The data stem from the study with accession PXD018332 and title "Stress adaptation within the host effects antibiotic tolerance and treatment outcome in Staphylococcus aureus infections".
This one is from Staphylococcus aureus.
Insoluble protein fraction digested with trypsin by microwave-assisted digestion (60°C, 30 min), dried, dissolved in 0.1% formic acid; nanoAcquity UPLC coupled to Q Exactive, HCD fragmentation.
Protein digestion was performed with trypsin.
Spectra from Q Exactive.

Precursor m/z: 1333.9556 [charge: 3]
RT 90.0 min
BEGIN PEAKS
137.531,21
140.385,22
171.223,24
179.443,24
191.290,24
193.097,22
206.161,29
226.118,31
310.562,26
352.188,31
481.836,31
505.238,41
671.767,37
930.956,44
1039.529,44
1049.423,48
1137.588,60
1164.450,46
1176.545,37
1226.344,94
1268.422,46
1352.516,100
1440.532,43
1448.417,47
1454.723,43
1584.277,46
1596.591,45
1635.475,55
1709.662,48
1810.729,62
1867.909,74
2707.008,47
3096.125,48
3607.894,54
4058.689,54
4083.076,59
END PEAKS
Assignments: y11 (1352.516), y15 (1810.729), b20-NH3^2 (1137.588), y14 (1709.662), y8 (1049.423), y9 (1164.450), y13 (1596.591), y4 (505.238), b3-H2O (226.118)
Suggested sequence: TAAEQVDYLEQLVDKYPIITIEDGMDENDWDGWK [tentative, 60%]; another sequence or form [tentative, 40%]
Neutral mass: 3998.845 Da